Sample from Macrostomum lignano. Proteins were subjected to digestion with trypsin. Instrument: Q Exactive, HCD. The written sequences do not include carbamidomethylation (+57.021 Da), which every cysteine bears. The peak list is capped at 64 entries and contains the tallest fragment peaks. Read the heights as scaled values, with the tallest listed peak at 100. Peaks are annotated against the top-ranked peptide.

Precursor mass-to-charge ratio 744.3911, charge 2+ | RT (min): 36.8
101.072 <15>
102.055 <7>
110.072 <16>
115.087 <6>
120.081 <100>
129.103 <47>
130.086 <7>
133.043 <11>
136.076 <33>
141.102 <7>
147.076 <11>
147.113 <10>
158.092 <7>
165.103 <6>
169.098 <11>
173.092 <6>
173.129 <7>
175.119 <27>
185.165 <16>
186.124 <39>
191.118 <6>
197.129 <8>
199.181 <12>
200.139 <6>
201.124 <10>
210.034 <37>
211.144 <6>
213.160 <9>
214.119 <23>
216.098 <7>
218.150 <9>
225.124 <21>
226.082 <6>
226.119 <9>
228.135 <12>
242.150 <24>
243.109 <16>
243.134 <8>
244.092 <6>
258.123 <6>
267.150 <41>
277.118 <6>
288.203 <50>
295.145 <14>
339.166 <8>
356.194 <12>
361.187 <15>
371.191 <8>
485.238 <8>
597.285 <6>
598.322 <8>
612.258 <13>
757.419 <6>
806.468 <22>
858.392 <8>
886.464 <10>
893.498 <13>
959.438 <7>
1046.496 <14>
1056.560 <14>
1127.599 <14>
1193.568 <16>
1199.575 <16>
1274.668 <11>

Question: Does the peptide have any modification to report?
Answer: No, none.

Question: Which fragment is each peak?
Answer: y1 +R (175.12); y7 (806.47); y8 +S (893.50); y9 +Y (1056.56); y10 +A (1127.60); y11 +F (1274.67); b2 +NV (214.12); b3 +F (361.19); y1-17 (158.09); a2 (186.12); imm. H (110.07); imm. F (120.08); imm. Y (136.08)

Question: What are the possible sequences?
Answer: NVFAYSPLHNVAR (very high)

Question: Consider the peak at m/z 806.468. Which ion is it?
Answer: The ion observed at m/z 806.468 is y7. It represents the last 7 residues (PLHNVAR), charge 1+.

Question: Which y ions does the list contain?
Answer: y1, y7, y8, y9, y10 and y11.

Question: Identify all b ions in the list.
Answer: b2 and b3.

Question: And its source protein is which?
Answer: Prolyl endopeptidase (A0A1I8IBP4), residues 366 to 378 (not unique: other genes encoding it, 4).